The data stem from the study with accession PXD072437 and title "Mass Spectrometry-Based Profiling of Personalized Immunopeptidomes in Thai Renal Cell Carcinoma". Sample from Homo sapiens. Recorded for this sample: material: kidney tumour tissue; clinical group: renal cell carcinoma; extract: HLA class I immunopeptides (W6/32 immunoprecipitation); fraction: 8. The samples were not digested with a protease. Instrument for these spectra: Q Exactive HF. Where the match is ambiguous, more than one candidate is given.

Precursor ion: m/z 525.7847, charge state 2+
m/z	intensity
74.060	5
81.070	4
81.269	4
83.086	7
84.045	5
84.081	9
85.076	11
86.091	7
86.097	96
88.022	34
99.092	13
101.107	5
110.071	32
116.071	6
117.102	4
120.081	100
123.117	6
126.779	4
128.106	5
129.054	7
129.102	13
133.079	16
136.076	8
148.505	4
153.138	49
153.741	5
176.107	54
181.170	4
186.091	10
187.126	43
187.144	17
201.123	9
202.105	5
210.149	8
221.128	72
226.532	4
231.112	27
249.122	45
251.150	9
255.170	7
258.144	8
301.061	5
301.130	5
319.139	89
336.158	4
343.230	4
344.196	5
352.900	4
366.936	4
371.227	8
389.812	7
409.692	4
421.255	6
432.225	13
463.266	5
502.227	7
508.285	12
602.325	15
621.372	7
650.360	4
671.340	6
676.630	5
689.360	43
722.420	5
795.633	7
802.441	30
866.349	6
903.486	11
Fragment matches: 120.081 -> F immonium | 86.097 -> L/I immonium | 319.139 -> y2 | 221.128 -> a2 | 249.122 -> b2 | 689.360 -> y6 | 110.071 -> H immonium | 802.441 -> y7 | 231.112 -> b2-H2O | 602.325 -> y5 | 432.225 -> y3 | 903.486 -> y8 | 251.150 -> int. IH | 201.123 -> int. IS | 136.076 -> Y immonium | 371.227 -> int. ISGL | 258.144 -> int. ISG | 421.255 -> int. GLIH | 671.340 -> y6-H2O | 74.060 -> T immonium | 301.130 -> y2-H2O | 344.196 -> b3-H2O
Call: FTISGLIHY [almost certain, 99%]
Modifications: none | Molecular formula: C51H75N11O13 | Monoisotopic mass: 1049.5546 Da | Error: +0.3 ppm | Backbone bonds with an ion: 6 of 8 | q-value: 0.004 | Protein match: Adenosine deaminase 2 (ADA2, Q9NZK5) | Location: 212-220 | Residues whose order the peaks leave open: G5-L6, H8-Y9